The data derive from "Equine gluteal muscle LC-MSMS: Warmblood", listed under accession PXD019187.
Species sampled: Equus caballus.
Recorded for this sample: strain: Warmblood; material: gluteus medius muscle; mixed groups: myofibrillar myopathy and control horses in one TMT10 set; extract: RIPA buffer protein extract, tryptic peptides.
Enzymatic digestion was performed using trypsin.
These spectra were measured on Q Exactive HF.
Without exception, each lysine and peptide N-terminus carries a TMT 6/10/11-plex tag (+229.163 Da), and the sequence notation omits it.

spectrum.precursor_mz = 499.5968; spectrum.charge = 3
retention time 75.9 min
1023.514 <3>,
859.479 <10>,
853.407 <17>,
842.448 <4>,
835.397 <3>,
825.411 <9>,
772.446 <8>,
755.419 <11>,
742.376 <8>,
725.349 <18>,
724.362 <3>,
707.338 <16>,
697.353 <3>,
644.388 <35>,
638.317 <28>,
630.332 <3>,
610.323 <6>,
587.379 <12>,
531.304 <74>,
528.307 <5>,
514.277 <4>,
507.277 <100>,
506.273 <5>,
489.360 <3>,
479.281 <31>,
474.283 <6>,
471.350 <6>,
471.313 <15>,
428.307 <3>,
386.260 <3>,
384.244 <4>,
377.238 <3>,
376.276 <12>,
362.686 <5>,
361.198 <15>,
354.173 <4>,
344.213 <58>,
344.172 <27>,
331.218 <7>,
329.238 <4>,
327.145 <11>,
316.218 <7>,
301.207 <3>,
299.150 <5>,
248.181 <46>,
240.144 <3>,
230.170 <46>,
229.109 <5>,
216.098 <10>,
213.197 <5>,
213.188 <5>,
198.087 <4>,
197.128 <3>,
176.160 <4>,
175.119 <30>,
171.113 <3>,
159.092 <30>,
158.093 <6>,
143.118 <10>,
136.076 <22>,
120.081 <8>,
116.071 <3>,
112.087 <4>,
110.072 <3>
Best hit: NYMSQLGIWR (near certain, 99%)
Molecular formula: C65[13C]4H106N17[15N]O17S | Monoisotopic mass: 1495.7809 Da | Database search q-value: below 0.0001 | Source protein: Nebulin (NEB, F6U1P4) | Organism: Equus caballus
Explained peaks:
1023.514 <3> = b7,
859.479 <10> = y7,
853.407 <17> = b5,
842.448 <4> = y7-NH3,
835.397 <3> = b5-H2O,
825.411 <9> = a5,
772.446 <8> = y6,
755.419 <11> = y6-NH3,
742.376 <8> = unknown,
725.349 <18> = b4,
724.362 <3> = unknown,
707.338 <16> = b4-H2O,
697.353 <3> = a4,
644.388 <35> = y5,
638.317 <28> = b3,
630.332 <3> = unknown,
610.323 <6> = a3,
587.379 <12> = unknown,
531.304 <74> = y4,
528.307 <5> = unknown,
514.277 <4> = y4-NH3,
507.277 <100> = b2,
506.273 <5> = unknown,
489.360 <3> = unknown,
479.281 <31> = a2,
474.283 <6> = y3,
471.350 <6> = unknown,
471.313 <15> = unknown,
428.307 <3> = unknown,
386.260 <3> = unknown,
384.244 <4> = unknown,
377.238 <3> = unknown,
376.276 <12> = unknown,
362.686 <5> = unknown,
361.198 <15> = y2,
354.173 <4> = unknown,
344.213 <58> = b1,
344.172 <27> = y2-NH3,
331.218 <7> = unknown,
329.238 <4> = unknown,
327.145 <11> = unknown,
316.218 <7> = a1,
301.207 <3> = unknown,
299.150 <5> = unknown,
248.181 <46> = unknown,
240.144 <3> = unknown,
230.170 <46> = tag ion,
229.109 <5> = unknown,
216.098 <10> = int SQ,
213.197 <5> = unknown,
213.188 <5> = unknown,
198.087 <4> = int SQ-H2O,
197.128 <3> = unknown,
176.160 <4> = unknown,
175.119 <30> = y1,
171.113 <3> = int LG,
159.092 <30> = immonium W,
158.093 <6> = y1-NH3,
143.118 <10> = int LG-CO,
136.076 <22> = immonium Y,
120.081 <8> = unknown,
116.071 <3> = unknown,
112.087 <4> = immonium R-NH3,
110.072 <3> = unknown